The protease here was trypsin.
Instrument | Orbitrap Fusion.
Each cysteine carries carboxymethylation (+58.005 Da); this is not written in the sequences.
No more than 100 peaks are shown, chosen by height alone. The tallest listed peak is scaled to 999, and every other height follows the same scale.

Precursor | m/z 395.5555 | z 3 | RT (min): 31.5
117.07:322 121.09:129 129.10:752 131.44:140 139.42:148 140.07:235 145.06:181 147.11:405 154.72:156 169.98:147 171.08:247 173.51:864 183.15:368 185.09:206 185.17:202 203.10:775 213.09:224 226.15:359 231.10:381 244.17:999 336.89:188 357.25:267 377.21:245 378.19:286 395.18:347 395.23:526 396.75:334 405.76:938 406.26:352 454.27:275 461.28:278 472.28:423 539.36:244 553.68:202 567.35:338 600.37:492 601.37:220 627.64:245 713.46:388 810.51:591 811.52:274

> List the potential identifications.
GSTEPLKDLPK - 0.99

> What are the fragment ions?
147.11 (y1+) | 244.17 (y2+) | 357.25 (y3+) | 472.28 (y4+) | 600.37 (y5+) | 713.46 (y6+) | 810.51 (y7+) | 405.76 (y7++) | 145.06 (b2+) | 129.10 (y1-H2O+) | 226.15 (y2-H2O+) | 454.27 (y4-H2O+) | 461.28 (y8-H2O++) | 117.07 (a2+) | 203.10 (internal TE-CO) | 213.09 (internal TE-H2O) | 231.10 (internal TE) | 567.35 (internal PLKDL) | 406.26 (y7++ iso1) | 601.37 (y5+ iso1)

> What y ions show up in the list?
y1, y2, y3, y4, y5, y6 and y7.